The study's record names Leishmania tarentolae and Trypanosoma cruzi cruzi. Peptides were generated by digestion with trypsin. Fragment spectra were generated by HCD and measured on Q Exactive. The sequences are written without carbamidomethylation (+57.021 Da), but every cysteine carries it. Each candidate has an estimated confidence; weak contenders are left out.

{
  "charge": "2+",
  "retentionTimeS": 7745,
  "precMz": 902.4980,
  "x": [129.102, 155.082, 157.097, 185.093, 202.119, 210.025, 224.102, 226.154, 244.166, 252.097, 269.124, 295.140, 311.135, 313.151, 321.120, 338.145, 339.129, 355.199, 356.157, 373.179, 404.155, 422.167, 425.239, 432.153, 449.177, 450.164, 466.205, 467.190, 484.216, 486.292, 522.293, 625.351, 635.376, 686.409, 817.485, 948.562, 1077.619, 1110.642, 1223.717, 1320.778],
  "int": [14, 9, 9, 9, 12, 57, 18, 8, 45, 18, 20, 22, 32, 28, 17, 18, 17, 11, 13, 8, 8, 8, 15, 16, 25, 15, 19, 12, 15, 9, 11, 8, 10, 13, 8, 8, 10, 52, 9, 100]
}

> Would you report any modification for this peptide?
The answer is no.

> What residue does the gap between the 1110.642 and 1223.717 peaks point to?
Taking the difference yields 113.075, in agreement with leucine or isoleucine (L/I), residue mass 113.084.

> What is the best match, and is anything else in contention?
NGPSQPLPDVITVIEPK (secure)

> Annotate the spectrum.
y1-H2O 129.102, int GP 155.082, int PS-CO 157.097, int PS 185.093, y2-H2O 226.154, y2 244.166, b3-NH3 252.097, b3 269.124, int PSQ-H2O 295.140, int PSQ 313.151, b4-H2O 338.145, b4-NH3 339.129, y3-H2O 355.199, b4 356.157, int LPDV 425.239, b5-H2O 466.205, b5-NH3 467.190, b5 484.216, y4 486.292, int PLPDV 522.293, int PLPDVI 635.376, y6 686.409, y10 1110.642, y11 1223.717, y12 1320.778

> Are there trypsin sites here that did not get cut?
Count: 0.

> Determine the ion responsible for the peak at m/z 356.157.
The peak at m/z 356.157 belongs to b4, i.e. the first 4 residues (NGPS), charge 1+.